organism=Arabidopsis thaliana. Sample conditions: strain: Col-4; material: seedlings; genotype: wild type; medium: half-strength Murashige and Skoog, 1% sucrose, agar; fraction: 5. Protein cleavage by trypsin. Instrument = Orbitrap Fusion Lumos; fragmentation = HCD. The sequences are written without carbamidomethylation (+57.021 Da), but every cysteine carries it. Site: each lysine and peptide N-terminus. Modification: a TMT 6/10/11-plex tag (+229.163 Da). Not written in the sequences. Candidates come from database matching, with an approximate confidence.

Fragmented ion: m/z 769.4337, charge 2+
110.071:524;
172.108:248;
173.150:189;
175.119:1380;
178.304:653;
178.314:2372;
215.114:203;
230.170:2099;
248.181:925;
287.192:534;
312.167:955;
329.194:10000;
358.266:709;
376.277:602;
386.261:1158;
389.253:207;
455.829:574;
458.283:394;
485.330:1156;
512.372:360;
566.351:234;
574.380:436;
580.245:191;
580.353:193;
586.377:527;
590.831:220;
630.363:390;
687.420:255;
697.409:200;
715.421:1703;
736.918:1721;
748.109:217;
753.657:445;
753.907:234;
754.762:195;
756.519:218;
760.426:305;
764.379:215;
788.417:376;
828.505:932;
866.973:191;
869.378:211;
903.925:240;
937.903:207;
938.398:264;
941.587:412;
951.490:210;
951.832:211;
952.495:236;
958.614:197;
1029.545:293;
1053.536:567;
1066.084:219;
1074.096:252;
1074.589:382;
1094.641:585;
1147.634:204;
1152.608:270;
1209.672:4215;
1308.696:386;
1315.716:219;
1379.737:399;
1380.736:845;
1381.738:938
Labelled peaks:
175.119 y1
329.194 y3
952.495 y8
1053.536 y9
1152.608 y10
287.192 b1
386.261 b2
485.330 b3
586.377 b4
715.421 b5
828.505 b6
941.587 b7
1094.641 b8
1209.672 b9
215.114 y2-NH3
312.167 y3-NH3
580.245 y5-NH3
697.409 b5-H2O
358.266 a2
760.426 precursor-H2O^2
110.071 imm(H)
230.170 cleaved tag
Assignment: GVVTEIIH[+15.9949]DPGR
Confidence: 0.90
Monoisotopic mass: 1536.8463 Da; Precursor error: +4.3 ppm; Explained intensity: 62%; Cleavages seen: 10 of 11; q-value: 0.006; Precursor neutral mass: 1536.853 Da; Residues whose order the peaks leave open: P10-G11